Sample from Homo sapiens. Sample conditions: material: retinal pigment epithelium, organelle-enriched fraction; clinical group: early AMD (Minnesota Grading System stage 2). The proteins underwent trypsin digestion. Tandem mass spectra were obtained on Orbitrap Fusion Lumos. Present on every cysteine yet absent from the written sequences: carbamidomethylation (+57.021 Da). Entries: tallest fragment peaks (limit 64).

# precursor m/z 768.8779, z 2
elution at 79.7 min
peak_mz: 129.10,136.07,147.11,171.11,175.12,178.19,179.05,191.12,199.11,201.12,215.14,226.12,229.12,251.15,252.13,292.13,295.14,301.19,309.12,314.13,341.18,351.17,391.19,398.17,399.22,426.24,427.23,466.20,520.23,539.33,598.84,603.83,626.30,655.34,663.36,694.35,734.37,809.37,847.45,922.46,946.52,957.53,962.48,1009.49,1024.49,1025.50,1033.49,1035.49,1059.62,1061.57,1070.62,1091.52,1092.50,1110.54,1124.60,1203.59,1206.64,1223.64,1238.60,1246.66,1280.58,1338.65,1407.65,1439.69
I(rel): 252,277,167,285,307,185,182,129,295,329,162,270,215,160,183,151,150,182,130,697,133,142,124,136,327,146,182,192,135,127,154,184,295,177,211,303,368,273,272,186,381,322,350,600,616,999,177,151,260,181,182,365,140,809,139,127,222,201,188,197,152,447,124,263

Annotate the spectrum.
175.12 y1 +R, 694.35 y5, 809.37 y6 +D, 922.46 y7 +L, 1009.49 y8 +S, 1110.54 y9 +T, 1223.64 y10 +I, 1338.65 y11 +D, 1439.69 y12 +T, 199.11 b2 +PT, 314.13 b3 +D, 171.11 a2, 391.19 int QYV, 136.07 Imm-Y

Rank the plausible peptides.
PTDITSLDQYVER, probability 99%